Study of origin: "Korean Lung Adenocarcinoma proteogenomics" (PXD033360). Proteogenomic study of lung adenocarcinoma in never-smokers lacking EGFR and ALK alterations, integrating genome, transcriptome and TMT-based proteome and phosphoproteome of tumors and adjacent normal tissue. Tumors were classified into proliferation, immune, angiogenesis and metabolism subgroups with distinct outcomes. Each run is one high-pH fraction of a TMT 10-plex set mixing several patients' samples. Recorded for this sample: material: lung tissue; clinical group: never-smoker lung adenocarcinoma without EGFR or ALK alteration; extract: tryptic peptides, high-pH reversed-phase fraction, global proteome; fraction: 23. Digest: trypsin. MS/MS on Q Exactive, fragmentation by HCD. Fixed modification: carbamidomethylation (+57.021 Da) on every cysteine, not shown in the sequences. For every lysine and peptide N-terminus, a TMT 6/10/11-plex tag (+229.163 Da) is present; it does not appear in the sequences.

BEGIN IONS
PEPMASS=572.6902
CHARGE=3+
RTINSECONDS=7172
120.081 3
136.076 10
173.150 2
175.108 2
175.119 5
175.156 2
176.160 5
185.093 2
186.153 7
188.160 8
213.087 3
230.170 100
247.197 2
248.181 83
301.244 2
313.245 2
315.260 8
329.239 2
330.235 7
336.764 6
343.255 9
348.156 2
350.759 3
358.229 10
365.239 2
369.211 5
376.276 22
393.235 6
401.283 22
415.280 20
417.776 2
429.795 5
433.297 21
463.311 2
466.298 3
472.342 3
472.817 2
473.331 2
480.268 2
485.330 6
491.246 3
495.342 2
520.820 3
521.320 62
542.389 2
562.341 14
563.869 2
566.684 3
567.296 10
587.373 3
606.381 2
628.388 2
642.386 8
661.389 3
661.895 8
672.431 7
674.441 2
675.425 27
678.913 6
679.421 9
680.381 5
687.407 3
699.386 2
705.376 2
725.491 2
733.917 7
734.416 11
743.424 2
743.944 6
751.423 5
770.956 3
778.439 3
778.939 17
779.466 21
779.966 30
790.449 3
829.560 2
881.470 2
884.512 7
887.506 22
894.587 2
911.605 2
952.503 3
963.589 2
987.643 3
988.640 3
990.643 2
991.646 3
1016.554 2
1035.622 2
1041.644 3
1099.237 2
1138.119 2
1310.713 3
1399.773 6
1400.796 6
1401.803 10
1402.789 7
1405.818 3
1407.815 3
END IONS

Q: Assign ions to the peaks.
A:
mz,ion
376.276,y1
433.297,y2
562.341,y3
675.425,y4
790.449,y5
887.506,y6
1016.554,y7
687.407,y8 2+
343.255,b1
350.759,b2 2+
829.560,b3
415.280,b3 2+
1041.644,b5
521.320,b5 2+
642.386,b7 2+
661.895,b8-H2O 2+
315.260,a1
566.684,precursor-H2O 3+
699.386,internal KEPD
230.170,whole tag

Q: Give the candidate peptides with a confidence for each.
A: LKEPDIEGK [0.99]

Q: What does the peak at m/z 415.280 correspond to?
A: m/z 415.280 is assigned as b3 2+, that is, the first 3 residues (LKE), charge 2+.

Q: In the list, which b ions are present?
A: b1, b2, b3, b5 and b7.

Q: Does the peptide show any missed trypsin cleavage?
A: No cut occurred after K2, so the count is 1.